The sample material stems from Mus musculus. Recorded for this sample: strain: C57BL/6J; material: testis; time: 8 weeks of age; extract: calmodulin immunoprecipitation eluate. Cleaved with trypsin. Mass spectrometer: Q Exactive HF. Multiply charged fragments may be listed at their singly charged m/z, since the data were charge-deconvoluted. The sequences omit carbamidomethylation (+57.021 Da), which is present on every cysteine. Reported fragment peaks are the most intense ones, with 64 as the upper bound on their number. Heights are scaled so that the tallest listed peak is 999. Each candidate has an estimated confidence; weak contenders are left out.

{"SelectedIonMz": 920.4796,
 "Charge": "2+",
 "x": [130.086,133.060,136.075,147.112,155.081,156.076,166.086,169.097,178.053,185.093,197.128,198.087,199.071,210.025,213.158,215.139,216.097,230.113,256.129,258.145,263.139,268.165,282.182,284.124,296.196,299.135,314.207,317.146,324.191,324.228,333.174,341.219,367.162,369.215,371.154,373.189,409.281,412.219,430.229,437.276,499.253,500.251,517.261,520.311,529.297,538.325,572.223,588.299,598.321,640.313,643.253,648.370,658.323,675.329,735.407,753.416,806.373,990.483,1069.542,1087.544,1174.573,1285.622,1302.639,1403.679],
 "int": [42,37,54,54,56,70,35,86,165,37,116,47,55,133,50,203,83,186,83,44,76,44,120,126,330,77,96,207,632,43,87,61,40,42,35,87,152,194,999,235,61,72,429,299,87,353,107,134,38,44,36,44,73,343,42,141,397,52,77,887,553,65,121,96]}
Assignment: [Gln->pyro-Glu]-QIVLTQSPAIMSASPGEK
Estimated probability: 70%
Not ruled out: [Gln->pyro-Glu]-QIVLTQSPALMSASPGEK, 30%
Peak assignments, assuming the first:
430.229 y4
1087.544 y11
324.191 b3
1174.573 y12
517.261 y5
806.373 y8
538.325 b5
675.329 y7
296.196 a3
520.311 b5-H2O
437.276 b4
317.146 int TQS
215.139 int LT
412.219 y4-H2O
230.113 int TQ
409.281 a4
753.416 b7
588.299 y6
284.124 int PGE
1302.639 y13
282.182 int PAI
197.128 a2
1403.679 y14
314.207 int VLT
333.174 y3
169.097 int PA
216.097 int QS
256.129 int SPA
1069.542 y11-H2O
299.135 int TQS-H2O
500.251 int PAIMS
1285.622 y13-NH3
499.253 y5-H2O
155.081 int PG
147.112 y1
990.483 y10
213.158 int IV
198.087 int QS-H2O
648.370 b6-H2O
258.145 y2-H2O
130.086 y1-NH3
735.407 b7-H2O
369.215 int SPAI
185.093 int SP
371.154 int SPGE